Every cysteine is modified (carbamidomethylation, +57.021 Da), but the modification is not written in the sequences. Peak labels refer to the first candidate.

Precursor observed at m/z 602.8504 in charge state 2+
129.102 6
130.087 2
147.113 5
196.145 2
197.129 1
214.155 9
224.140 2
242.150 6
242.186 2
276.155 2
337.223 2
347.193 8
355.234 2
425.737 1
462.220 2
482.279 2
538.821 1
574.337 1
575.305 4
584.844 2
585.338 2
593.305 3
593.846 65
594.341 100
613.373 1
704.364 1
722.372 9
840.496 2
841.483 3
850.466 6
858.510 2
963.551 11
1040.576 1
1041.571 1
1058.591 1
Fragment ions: 594.341 (prec-NH3²⁺) | 593.846 (prec-H2O²⁺) | 963.551 (y8) | 722.372 (y6) | 214.155 (a2) | 347.193 (y3) | 129.102 (y1-H2O) | 242.150 (b2) | 850.466 (y7) | 147.113 (y1) | 575.305 (y5) | 841.483 (b7-NH3) | 224.140 (b2-H2O) | 482.279 (y8²⁺) | 462.220 (y4) | 355.234 (b3) | 858.510 (b7) | 242.186 (int LK) | 337.223 (b3-H2O) | 840.496 (b7-H2O) | 130.087 (y1-NH3) | 276.155 (y2) | 538.821 (y9²⁺) | 613.373 (b5-NH3) | 1058.591 (b9) | 1041.571 (b9-NH3) | 425.737 (y7²⁺) | 704.364 (y6-H2O) | 1040.576 (b9-H2O)
Candidates:
1. QILKFLDAEK: confident
Theoretical neutral mass: 1203.6863 Da; Precursor error: -0.1 ppm; Bonds covered: 9 of 9; Observed mass: 1203.686 Da; Residues whose order the peaks leave open: none

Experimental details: Sample details: run type: standard. Fragment ions were generated by HCD. Material: synthetic peptides.